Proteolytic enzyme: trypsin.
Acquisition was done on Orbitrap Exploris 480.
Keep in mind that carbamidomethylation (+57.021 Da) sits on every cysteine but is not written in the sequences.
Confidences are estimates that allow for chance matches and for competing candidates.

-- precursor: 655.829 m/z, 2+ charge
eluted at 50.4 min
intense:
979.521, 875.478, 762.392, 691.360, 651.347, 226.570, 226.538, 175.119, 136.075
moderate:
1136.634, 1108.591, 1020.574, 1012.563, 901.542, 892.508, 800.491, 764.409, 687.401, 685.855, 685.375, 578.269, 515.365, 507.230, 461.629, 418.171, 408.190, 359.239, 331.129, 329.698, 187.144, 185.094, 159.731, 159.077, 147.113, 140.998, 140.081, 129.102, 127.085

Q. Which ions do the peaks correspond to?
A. y1 (175.12), y4 (507.23), y5 (578.27), y6 (691.36), y7 (762.39), y8 (875.48), b2 (159.08), b5-H2O (418.17), imm Y (136.08)

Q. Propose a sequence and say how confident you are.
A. {"SAGGYIALATACR": "99%"}

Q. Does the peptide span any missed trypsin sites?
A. No missed sites.

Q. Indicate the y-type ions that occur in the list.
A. y1, y4, y5, y6, y7 and y8.